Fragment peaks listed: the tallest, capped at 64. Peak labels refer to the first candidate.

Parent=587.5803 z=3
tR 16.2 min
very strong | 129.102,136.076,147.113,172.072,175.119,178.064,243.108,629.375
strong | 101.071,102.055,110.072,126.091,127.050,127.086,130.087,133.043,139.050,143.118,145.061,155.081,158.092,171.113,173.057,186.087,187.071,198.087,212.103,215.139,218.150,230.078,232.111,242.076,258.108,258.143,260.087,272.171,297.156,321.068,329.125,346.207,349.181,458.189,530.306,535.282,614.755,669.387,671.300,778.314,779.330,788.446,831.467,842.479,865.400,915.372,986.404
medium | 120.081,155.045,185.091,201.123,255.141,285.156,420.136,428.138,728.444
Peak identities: 175.119: y1; 778.314: y6; 915.372: y7; 458.189: y7^2; 986.404: y8; 614.755: y11^2; 671.300: y12^2; 321.068: b2; 420.136: b3; 158.092: y1-17; 133.043: a1; 243.108: internal-GNA; 285.156: internal-LGN; 101.071: immonium Q; 102.055: immonium E; 110.072: immonium H
Match: C[Carbamidomethyl]C[Carbamidomethyl]VLGNAAHC[Carbamidomethyl]EQADR (99%)
Molecular formula: C67H109N25O25S3 | Mass error: +0.1 ppm | Cleavages seen: 7 of 14 | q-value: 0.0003 | Neutral mass: 1759.719 Da | Order not shown by the fragments: G5-A7, C10-D14

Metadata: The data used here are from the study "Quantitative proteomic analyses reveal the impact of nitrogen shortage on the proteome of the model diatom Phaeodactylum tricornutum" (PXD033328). Taxonomy: Phaeodactylum tricornutum. Sample details: strain: Pt1 CCMP2561; material: cells; time: 7 days. Peptides were produced with trypsin as the protease. Instrument used: Q Exactive HF. Fragmentation used: HCD.